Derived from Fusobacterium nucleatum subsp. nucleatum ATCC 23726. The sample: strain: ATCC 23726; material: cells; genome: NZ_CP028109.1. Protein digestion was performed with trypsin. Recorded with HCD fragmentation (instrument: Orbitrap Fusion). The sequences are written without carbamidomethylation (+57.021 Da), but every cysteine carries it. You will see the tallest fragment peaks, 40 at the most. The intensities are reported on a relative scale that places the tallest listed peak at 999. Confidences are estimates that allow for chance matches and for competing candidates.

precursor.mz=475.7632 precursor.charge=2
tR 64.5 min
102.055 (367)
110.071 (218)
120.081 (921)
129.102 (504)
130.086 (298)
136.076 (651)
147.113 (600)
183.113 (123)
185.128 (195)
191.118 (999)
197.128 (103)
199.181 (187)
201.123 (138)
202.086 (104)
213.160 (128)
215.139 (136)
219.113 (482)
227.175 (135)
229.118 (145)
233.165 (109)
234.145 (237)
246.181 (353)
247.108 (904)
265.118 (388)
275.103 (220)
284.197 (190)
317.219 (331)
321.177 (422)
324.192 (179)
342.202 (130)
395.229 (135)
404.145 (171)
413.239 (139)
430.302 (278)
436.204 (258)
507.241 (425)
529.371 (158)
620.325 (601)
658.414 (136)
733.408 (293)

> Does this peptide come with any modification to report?
The answer is no.

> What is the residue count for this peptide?
The peptide has 8 residues.

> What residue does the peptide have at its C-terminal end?
K, that is, lysine.

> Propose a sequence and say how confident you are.
1. EYEVLAVK	99%

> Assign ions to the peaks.
  102.055 a1
  129.102 y1-H2O
  130.086 y1-NH3
  136.076 Y immonium
  147.113 y1
  246.181 y2
  265.118 a2
  275.103 b2-H2O
  284.197 internal VLA
  317.219 y3
  324.192 internal EVL-H2O
  342.202 internal EVL
  404.145 b3-H2O
  413.239 internal EVLA
  430.302 y4
  529.371 y5
  658.414 y6
Apparently also in the isolation window: AFILADSSK, charge 2, m/z 476.26; its peaks: b2 219.113, y2 234.145, y3 321.177, y4 436.204, y5 507.241, y6 620.325, y7 733.408